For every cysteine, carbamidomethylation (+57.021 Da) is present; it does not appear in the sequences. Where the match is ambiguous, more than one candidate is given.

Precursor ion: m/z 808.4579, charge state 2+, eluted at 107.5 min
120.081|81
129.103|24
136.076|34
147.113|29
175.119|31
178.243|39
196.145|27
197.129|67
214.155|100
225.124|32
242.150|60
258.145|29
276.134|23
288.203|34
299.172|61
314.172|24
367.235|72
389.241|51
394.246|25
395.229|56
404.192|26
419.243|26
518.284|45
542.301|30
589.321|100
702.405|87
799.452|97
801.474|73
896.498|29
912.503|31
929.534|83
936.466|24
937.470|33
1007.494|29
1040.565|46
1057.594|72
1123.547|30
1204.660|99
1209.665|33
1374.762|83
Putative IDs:
  QLGLFQQVIAELEK (confident, 99%)
Modifications: none | Chemical formula: C74H122N18O22 | Theoretical neutral mass: 1614.8981 Da | Cleavages seen: 11 of 13 | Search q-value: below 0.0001 | Precursor neutral mass: 1614.901 Da | Residues the ladder does not order: Q1-L2, L12-E13
Annotation: 120.081 [immonium F]; 129.103 [y1-H2O]; 147.113 [y1]; 214.155 [a2]; 225.124 [b2-NH3]; 242.150 [b2]; 258.145 [y2-H2O]; 276.134 [internal FQ]; 299.172 [b3]; 314.172 [internal IAE]; 389.241 [y3]; 394.246 [b4-H2O]; 395.229 [b4-NH3]; 404.192 [internal FQQ]; 518.284 [y4]; 542.301 [b5-NH3]; 589.321 [y5]; 702.405 [y6]; 799.452 [p-H2O++]; 801.474 [y7]; 896.498 [b8-H2O]; 912.503 [y8-NH3]; 929.534 [y8]; 1040.565 [y9-NH3]; 1057.594 [y9]; 1204.660 [y10]; 1209.665 [b11-H2O]; 1374.762 [y12]

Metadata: Taxon: Moorella thermoacetica ATCC 39073. Sample conditions: strain: ATCC 39073. Protease: trypsin. These are HCD spectra acquired on Orbitrap Fusion Lumos.